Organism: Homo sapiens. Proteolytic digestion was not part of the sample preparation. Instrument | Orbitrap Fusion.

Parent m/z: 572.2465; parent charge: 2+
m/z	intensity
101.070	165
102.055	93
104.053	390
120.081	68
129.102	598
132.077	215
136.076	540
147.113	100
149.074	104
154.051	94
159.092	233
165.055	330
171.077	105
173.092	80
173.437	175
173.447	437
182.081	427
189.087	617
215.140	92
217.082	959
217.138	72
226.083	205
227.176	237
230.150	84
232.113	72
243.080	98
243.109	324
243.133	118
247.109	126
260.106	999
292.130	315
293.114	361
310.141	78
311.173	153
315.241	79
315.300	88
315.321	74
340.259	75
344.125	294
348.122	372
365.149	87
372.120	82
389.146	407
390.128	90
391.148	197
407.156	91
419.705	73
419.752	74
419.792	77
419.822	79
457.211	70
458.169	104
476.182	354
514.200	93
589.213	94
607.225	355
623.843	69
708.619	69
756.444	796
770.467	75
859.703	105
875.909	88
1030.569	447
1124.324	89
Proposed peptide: SEMQMINQY (confident)
Elemental formula: C47H74N12O17S2
Precursor error: +4.2 ppm
Intensity explained: 39%
Measured neutral mass: 1142.478 Da
Interpreted peaks: 182.08 is y1 | 310.14 is y2 | 217.08 is b2 | 348.12 is b3 | 476.18 is b4 | 607.23 is b5 | 292.13 is y2-H2O | 293.11 is y2-NH3 | 407.16 is y3-NH3 | 458.17 is b4-H2O | 589.21 is b5-H2O | 189.09 is a2 | 391.15 is internal-MQM | 101.07 is imm Q | 102.06 is imm E | 104.05 is imm M | 136.08 is imm Y